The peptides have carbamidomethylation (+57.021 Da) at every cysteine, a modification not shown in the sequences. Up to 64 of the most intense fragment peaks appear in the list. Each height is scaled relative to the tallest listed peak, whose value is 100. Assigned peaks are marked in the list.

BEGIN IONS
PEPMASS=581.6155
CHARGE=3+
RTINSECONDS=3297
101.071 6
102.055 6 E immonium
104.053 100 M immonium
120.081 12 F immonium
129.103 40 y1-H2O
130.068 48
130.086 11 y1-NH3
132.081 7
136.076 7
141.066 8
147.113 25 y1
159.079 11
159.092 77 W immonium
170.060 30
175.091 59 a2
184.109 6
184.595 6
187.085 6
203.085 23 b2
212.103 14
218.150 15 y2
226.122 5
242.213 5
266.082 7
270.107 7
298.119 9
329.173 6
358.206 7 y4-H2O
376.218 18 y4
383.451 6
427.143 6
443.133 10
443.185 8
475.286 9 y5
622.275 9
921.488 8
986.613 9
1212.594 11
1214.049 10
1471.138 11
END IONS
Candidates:
1. MAGTEWFDKAMVGTAK | fairly confident
Modified residues: none | Formula: C77H119N19O23S2 | Explained intensity: 59% | Bonds covered: 5 of 15 | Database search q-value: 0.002 | Source protein: Multiple sugar transport system substrate-binding protein (HMPREF9195_01391, A0AA87NRL8) | Protein positions: 213-228 | Measured neutral mass: 1741.825 Da | Residues the ladder does not order: M1-A2, G3-M11, G13-T14

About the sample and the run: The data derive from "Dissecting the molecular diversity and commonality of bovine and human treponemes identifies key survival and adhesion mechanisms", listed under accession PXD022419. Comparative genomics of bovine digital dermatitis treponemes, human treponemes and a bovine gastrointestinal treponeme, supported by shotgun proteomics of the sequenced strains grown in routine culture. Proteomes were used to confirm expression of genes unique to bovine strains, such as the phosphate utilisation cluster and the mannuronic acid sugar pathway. Sample details: material: cell pellet. The peptides come from proteins digested with trypsin. The mass spectrometer used for acquisition was Q Exactive.